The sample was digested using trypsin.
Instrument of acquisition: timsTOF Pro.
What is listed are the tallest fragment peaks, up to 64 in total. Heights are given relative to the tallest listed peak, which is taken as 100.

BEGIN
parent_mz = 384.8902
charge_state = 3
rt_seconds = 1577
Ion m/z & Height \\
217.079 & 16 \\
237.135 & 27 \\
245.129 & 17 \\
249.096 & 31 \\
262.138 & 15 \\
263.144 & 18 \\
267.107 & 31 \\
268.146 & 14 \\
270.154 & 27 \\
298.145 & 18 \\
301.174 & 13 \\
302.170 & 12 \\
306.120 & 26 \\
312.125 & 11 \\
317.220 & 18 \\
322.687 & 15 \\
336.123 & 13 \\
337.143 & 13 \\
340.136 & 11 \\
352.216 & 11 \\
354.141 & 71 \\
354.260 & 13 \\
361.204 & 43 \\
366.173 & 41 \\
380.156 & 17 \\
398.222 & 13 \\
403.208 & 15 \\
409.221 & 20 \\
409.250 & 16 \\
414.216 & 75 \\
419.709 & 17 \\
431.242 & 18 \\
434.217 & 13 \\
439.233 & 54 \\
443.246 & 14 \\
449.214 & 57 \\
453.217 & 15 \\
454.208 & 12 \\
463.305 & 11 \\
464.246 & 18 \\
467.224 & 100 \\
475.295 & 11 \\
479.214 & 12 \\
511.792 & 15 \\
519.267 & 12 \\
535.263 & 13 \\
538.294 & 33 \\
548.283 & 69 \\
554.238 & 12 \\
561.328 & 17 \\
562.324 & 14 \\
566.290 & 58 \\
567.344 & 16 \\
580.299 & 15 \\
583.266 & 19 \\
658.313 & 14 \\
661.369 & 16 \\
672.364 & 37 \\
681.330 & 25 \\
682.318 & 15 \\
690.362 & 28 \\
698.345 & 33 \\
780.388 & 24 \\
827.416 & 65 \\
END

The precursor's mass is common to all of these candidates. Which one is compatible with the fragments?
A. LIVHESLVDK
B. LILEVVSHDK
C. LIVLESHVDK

Candidate A.

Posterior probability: 99%
Identified fragments:
- 262.138: y2
- 361.204: y3
- 414.216: y7^2
- 463.305: b4
- 561.328: y5
- 661.369: b6-H2O
- 672.364: y6-H2O
- 690.362: y6
- 827.416: y7